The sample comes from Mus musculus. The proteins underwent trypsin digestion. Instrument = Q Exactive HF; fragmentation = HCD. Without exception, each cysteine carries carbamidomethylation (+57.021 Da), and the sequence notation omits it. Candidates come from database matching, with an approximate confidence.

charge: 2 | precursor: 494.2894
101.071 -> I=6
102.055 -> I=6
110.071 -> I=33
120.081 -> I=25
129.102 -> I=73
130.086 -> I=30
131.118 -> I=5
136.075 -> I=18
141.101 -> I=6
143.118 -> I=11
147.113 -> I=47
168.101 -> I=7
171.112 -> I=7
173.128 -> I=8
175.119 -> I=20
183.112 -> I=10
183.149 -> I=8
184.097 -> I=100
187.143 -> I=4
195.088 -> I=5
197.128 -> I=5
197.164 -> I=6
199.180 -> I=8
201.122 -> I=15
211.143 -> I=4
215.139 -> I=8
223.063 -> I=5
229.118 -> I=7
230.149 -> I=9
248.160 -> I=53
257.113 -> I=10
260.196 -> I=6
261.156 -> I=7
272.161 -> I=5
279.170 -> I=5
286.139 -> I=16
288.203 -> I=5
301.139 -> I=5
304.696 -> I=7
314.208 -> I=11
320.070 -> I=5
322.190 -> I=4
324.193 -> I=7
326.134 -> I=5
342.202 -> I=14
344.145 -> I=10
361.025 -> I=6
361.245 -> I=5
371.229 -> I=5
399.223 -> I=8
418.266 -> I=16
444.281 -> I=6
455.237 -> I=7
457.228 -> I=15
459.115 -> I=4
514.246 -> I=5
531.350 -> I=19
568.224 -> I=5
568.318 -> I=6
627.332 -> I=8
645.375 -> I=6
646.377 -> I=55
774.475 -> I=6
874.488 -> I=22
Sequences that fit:
* LK[Succinyl]DLGITK - 99%
Modifications: succinylation on K2
Elemental formula: C44H78N10O15
Monoisotopic mass: 986.5648 Da
Explained intensity: 50%
Bonds covered: 7 of 7
Protein match: Xaa-Pro aminopeptidase 3 (Xpnpep3, B7ZMP1)
Species: Mus musculus
Neutral mass: 986.564 Da
Order not fixed by the main ion series: none
Peaks accounted for: y1 at 147.11; y2 at 248.16; y3 at 361.25; y4 at 418.27; y5 at 531.35; y6 at 646.38; y7 at 874.49; b2 at 342.20; b3 at 457.23; b5 at 627.33; y1-H2O at 129.10; y1-NH3 at 130.09; y2-H2O at 230.15; y4-NH3^2 at 201.12; b2-H2O at 324.19; a2 at 314.21; int. GIT at 272.16; int. DLG at 286.14; int. DLGI at 399.22; int. K[Succinyl]DLG at 514.25